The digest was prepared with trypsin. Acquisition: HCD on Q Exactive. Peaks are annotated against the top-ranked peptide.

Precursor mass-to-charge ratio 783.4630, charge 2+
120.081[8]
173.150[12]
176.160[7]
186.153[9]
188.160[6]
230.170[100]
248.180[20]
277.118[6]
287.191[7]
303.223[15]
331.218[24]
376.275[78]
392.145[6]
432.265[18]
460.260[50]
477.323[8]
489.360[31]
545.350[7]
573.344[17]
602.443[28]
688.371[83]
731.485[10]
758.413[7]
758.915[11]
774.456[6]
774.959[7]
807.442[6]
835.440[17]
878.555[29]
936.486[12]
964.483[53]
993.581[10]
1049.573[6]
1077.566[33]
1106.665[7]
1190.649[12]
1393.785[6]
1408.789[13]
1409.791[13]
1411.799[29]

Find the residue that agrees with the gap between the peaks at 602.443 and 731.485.
Delta = 129.042; match: glutamate (E) (residue mass 129.043).

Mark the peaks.
376.275  y1 +K(+229.16)
489.360  y2 +I
602.443  y3 +L
731.485  y4 +E
878.555  y5 +F
993.581  y6 +D
1106.665  y7 +L
331.218  b1 +(+229.16)-T
460.260  b2 +E
573.344  b3 +L
688.371  b4 +D
835.440  b5 +F
964.483  b6 +E
1077.566  b7 +L
1190.649  b8 +I
303.223  a1
432.265  a2
545.350  a3
807.442  a5
936.486  a6
1049.573  a7
774.456  prec-18^2
277.118  int FE
392.145  int DFE
120.081  imm F
230.170  intact tag
774.959  prec-18^2 isotope

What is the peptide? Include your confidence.
(+229.16)-TELDFELIK(+229.16)
Match confidence: 99%
Could also be: none